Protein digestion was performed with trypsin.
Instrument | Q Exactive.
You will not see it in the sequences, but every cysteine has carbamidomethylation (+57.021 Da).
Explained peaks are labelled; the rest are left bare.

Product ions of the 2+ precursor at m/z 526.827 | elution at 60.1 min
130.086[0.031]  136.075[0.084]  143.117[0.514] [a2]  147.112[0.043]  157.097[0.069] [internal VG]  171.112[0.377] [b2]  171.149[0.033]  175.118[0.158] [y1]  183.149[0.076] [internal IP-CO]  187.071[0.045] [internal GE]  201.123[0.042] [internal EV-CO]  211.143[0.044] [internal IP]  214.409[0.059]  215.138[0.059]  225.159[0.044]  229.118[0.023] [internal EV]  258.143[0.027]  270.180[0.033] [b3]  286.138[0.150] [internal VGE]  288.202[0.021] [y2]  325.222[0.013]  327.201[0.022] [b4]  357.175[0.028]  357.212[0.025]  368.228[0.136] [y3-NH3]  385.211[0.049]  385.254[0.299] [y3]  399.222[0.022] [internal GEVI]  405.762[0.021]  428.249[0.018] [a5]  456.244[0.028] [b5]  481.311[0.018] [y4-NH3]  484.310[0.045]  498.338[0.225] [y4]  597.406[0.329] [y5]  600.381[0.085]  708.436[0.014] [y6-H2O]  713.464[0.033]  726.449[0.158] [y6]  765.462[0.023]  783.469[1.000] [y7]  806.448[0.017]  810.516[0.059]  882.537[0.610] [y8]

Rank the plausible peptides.
AVVGEVIPIR (prob. 99%)

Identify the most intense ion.
The ion y7 gives the peak at m/z 783.469; it corresponds to the last 7 residues (GEVIPIR), charge 1+.